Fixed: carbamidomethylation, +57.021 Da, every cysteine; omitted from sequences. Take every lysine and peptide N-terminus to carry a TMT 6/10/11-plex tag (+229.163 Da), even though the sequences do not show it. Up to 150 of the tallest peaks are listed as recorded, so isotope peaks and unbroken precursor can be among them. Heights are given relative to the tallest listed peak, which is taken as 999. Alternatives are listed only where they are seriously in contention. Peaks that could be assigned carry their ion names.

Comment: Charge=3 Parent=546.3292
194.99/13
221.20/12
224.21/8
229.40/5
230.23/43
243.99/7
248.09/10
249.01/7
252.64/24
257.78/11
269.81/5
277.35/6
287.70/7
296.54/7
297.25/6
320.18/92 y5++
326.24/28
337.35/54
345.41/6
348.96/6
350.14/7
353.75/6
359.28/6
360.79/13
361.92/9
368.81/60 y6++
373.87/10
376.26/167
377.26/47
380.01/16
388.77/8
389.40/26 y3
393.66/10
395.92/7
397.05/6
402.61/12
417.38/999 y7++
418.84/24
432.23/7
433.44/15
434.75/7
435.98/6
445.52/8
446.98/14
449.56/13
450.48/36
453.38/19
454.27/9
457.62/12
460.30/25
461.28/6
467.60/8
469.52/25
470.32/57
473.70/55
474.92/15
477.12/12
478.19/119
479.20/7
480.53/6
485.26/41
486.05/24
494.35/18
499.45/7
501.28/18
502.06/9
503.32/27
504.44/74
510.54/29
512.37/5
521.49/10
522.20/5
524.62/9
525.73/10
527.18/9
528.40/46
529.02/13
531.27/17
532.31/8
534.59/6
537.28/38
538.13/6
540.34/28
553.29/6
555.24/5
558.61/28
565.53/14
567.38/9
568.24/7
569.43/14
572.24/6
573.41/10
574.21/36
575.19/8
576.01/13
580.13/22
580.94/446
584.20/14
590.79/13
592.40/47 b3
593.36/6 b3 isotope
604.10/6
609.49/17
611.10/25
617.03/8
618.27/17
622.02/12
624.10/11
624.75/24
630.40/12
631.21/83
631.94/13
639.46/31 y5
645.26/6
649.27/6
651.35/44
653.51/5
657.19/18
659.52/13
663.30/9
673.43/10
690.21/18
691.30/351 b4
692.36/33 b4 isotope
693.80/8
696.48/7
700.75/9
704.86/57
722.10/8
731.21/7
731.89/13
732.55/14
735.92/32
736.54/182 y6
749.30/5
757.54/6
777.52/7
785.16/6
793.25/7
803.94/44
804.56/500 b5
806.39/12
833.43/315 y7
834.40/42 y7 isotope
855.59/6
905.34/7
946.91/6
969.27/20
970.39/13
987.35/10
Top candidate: QFSVLPPHILTR, secure
Mods: only the fixed ones
Precursor error: -0.4 ppm
Bonds covered: 6 of 11
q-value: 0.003
Source protein: Activating signal cointegrator 1 complex subunit 3 (Ascc3, E9PZJ8)
Position in protein: 1130-1141
Organism: Mus musculus
Observed mass: 1635.966 Da
Stretches of unproven order: Q1-S3, H8-I9, L10-R12

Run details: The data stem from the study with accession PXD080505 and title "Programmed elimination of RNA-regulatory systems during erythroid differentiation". The study's record names Homo sapiens and Mus musculus. Recorded for this sample: material: sorted blood reticulocytes; method: TMT multiplexed, SPS-MS3 with FAIMS; fraction: BPRP fraction 05. Proteins were subjected to digestion with trypsin. Acquired with CID fragmentation. The fragment scans are low resolution (about ±0.5 m/z).